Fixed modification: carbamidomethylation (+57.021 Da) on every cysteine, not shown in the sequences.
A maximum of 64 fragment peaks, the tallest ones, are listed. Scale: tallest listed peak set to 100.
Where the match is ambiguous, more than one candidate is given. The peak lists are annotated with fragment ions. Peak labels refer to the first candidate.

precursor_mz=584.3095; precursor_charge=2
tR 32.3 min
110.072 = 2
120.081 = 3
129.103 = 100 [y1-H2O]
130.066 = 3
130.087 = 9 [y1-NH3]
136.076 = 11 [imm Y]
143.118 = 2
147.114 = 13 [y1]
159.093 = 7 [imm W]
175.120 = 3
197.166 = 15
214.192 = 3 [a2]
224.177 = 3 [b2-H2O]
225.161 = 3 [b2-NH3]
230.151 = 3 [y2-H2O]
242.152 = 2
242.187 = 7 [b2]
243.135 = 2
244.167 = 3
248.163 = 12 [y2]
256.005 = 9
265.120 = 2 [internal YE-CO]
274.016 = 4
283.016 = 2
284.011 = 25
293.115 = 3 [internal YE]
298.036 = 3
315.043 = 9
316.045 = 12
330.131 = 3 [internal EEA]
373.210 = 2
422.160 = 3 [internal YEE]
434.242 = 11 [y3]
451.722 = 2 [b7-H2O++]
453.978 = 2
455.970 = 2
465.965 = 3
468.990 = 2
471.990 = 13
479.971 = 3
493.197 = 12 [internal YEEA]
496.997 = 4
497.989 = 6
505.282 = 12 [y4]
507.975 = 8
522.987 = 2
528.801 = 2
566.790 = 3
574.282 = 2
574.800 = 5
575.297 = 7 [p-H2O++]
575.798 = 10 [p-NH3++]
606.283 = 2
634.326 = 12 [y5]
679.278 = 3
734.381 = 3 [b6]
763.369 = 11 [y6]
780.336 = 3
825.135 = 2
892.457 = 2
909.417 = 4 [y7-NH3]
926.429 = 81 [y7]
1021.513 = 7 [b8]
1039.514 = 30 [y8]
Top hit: KIYEEAWTK
Reliability: very strong
Precursor error: +6.2 ppm; Protein: N-alpha-acetyltransferase 15, NatA auxiliary subunit (NAA15, Q9BXJ9); Order not shown by the fragments: none

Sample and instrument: In terms of species, the sample is from Homo sapiens. For these spectra the fragmentation method was HCD.